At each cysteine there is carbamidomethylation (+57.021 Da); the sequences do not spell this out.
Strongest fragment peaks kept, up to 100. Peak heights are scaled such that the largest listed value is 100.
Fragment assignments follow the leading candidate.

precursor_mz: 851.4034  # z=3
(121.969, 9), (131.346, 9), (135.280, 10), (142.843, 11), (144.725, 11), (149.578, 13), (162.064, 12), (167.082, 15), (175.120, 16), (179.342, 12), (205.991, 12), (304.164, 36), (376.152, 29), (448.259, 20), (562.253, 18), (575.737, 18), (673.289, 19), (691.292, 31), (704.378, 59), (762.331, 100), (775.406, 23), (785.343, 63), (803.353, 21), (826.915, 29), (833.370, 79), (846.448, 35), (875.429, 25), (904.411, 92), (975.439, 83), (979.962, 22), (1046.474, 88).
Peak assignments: y1 +R (175.120); y2 +E (304.164); y4 +EE (562.253); y5 +E (691.292); y6 +A (762.331); y7 +A (833.370); y8 +A (904.411); y9 +A (975.439); y10 +A (1046.474); y18(2+) (875.429); b10 (803.353); y5-H2O (673.289); b10-H2O (785.343); PPPGV internal (448.259)
Proposed sequence: GASDLSGSGAPPPGVGAQAAAAAEEEER
Assignment confidence: 90%
Lower-ranked matches: none close
PTMs: none
Theoretical neutral mass: 2551.1787 Da
Precursor mass error: +3.8 ppm
Intensity explained: 68%
Source protein: TBC1 domain family member 25 (TBC1D25, Q3MII6)
Location: 6-33
Organism: Homo sapiens
Residues the ladder does not order: G1-A10, P11-Q18

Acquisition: The origin of the sample is Homo sapiens. Precursors were fragmented using HCD.